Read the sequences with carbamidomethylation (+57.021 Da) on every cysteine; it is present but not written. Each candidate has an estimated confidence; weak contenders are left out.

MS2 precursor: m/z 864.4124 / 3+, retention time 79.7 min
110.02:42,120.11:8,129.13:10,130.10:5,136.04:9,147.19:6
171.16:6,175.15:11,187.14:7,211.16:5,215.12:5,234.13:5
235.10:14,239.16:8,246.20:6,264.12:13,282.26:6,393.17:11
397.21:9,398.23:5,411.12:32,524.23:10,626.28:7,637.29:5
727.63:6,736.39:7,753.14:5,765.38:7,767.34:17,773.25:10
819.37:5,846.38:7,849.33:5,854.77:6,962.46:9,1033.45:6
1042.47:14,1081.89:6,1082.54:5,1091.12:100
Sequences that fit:
1. SWHPTCNAAAFRDDIIAGFANTR (good)
Elemental formula: C113H167N35O34S | Theoretical neutral mass: 2590.2135 Da | Explained intensity: 56% | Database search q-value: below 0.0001 | Residues whose order the peaks leave open: S1-H3, T5-A8, A9-D14, A17-T22
Labelled peaks: 110.02 (H immonium) | 120.11 (F immonium) | 175.15 (y1) | 246.20 (a2) | 393.17 (b3-H2O) | 411.12 (b3) | 736.39 (y7) | 819.37 (y15++) | 849.33 (y8) | 962.46 (y9) | 1033.45 (y19-H2O++) | 1042.47 (y19++) | 1091.12 (y20++)

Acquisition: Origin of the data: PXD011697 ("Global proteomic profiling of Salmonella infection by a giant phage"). Source organism: Salmonella phage SPN3US. Digestion enzyme: trypsin. Run on Orbitrap Fusion Lumos. Fragment masses are of low resolution, good to about 0.5 m/z.